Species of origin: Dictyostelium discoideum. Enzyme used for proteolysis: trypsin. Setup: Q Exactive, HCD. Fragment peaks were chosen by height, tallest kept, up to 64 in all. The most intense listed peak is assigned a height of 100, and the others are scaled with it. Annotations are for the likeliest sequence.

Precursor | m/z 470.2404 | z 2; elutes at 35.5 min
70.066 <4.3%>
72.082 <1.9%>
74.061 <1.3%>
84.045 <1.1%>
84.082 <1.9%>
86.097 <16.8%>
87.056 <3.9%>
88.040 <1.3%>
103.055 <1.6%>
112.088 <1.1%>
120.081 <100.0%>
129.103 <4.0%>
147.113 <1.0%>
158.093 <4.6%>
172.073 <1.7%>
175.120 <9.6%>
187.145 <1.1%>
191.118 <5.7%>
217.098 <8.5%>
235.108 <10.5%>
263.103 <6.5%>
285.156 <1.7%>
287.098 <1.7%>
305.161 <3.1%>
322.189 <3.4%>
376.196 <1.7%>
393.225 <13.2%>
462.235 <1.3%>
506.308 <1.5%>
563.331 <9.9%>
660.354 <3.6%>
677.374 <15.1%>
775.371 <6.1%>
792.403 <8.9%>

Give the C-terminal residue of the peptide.
Arginine [R].

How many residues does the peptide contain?
Residue count: 8.

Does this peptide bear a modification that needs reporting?
None.

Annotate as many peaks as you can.
175.120 is y1, 322.189 is y2, 393.225 is y3, 506.308 is y4, 563.331 is y5, 677.374 is y6, 792.403 is y7, 263.103 is b2, 158.093 is y1-NH3, 305.161 is y2-NH3, 376.196 is y3-NH3, 660.354 is y6-NH3, 775.371 is y7-NH3, 235.108 is a2, 172.073 is int(NG), 285.156 is int(NGI), 287.098 is int(DNG), 86.097 is Imm-L/I, 87.056 is Imm-N, 88.040 is Imm-D, 112.088 is Imm-R-NH3, 120.081 is Imm-F

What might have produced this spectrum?
- FDNGIAFR 0.99

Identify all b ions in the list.
b2.